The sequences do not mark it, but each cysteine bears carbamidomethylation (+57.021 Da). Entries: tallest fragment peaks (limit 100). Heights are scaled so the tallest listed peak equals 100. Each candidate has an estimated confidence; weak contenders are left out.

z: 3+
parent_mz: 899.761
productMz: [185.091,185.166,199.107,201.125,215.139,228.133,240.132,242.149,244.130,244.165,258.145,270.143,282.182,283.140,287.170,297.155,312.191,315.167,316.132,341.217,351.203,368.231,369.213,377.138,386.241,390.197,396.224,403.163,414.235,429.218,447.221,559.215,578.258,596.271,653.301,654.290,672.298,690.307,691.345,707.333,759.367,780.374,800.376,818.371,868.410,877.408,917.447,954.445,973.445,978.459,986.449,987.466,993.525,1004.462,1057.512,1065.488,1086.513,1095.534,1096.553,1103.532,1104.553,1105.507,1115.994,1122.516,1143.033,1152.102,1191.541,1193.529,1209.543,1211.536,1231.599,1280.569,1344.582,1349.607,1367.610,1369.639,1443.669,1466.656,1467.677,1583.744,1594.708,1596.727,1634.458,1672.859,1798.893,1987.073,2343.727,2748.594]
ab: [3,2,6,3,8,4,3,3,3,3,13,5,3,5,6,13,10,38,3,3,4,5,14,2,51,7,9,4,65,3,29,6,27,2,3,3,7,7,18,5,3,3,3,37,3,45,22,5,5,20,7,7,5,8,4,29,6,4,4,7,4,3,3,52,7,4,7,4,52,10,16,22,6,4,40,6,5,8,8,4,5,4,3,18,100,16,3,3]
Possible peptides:
#1 SGLGVPSMSSSIQVSASGSTGEIMGNEK (secure, 99%)
Mods: none
Monoisotopic mass: 2696.2633 Da
Share of listed intensity explained: 57%
Backbone bonds with an ion: 16 of 27
Annotated peaks: 185.091 -> int PS | 201.125 -> int SI | 228.133 -> int QV | 240.132 -> b_3-H2O | 242.149 -> int IQ | 258.145 -> b_3 | 287.170 -> a_4 | 297.155 -> b_4-H2O | 315.167 -> b_4 | 316.132 -> int PSM | 341.217 -> int IQV | 386.241 -> a_5 | 390.197 -> y_3 | 396.224 -> b_5-H2O | 403.163 -> int PSMS | 414.235 -> b_5 | 447.221 -> y_4 | 578.258 -> y_5 | 596.271 -> y_12-H2O(2+) | 691.345 -> y_6 | 877.408 -> y_8 | 978.459 -> y_9 | 1065.488 -> y_10 | 1103.532 -> b_12 | 1122.516 -> y_11 | 1191.541 -> y_12-H2O | 1209.543 -> y_12 | 1231.599 -> b_13 | 1280.569 -> y_13 | 1349.607 -> y_14-H2O | 1367.610 -> y_14

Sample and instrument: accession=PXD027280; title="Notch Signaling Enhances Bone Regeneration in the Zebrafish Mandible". Species sampled: Danio rerio. Experimental condition: material: regenerating mandible tissue. Protease used: trypsin. The mass spectrometer was Q Exactive HF. Charge deconvolution was applied to those fragments whose charge was readable.